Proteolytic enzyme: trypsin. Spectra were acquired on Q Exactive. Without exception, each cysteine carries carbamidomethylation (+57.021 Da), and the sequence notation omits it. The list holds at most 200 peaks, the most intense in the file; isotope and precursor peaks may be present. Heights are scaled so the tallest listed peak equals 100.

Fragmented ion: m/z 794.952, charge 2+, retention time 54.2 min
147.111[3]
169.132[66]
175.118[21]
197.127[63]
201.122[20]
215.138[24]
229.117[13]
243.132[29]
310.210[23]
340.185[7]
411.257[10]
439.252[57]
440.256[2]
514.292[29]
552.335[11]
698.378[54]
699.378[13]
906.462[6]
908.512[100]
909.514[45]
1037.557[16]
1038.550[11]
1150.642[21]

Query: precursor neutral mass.
From (m/z − 1.00728) × 2 we get 1587.889 Da.

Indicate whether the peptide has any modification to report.
Yes, it is modified: deamidation on Q2 and deamidation on Q6.

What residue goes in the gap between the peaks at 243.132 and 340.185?
The spacing of 97.053 matches proline (P), whose residue mass is 97.053.

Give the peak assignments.
147.111	y1
169.132	internal PV-CO
197.127	internal PV
215.138	a2
243.132	b2
310.210	internal PVL
340.185	b3
411.257	a4
439.252	b4
440.256	b4 isotope
514.292	y6
552.335	b5
698.378	y8
699.378	y8 isotope
908.512	y10
909.514	y10 isotope
1037.557	y11
1150.642	y12

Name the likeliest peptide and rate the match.
LQ(deam)PVLQ(deam)PLPSPGVGGK
Confidence: near certain
Could also be: none found

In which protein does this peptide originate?
Collagen alpha-3(VI) chain (COL6A3, P12111), residues 1216 to 1231.

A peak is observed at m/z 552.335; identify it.
m/z 552.335 is labelled b5, which refers to the first 5 residues (LQPVL), charge 1+.

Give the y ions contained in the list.
y1, y6, y8, y10, y11 and y12.

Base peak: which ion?
m/z 908.512 is due to y10, that is, the last 10 residues (PLPSPGVGGK), charge 1+.